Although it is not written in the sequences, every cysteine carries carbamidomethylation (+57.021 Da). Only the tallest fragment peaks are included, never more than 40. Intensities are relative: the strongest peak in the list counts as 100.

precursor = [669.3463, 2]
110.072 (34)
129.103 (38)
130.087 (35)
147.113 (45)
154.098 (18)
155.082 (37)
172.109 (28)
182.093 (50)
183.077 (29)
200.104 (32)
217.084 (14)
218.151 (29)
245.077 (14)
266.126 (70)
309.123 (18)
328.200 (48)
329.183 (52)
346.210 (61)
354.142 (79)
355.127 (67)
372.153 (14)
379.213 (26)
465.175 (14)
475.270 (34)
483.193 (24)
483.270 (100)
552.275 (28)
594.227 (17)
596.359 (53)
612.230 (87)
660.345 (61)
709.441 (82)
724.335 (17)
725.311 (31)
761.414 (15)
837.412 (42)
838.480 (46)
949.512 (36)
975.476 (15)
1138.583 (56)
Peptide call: QAGDQELLHQAK (99%)
Modifications: none; Explained intensity: 85%; Bonds covered: 9 of 11; Order taken from the database: Q1-A2, G3-D4
Fragment ions: 110.072 Imm-H, 129.103 y1-H2O, 130.087 y1-NH3, 147.113 y1, 172.109 a2, 182.093 b2-H2O, 183.077 b2-NH3, 200.104 b2, 218.151 y2, 266.126 int. HQ, 328.200 y3-H2O, 329.183 y3-NH3, 346.210 y3, 354.142 b4-H2O, 355.127 b4-NH3, 372.153 b4, 379.213 int. LHQ, 483.270 y4, 596.359 y5, 612.230 b6-NH3, 660.345 prec-H2O++, 709.441 y6, 724.335 b7-H2O, 725.311 b7-NH3, 837.412 b8-H2O, 838.480 y7, 949.512 y8-NH3, 1138.583 y10

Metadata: Taxonomy: Homo sapiens. Fragmentation technique: HCD.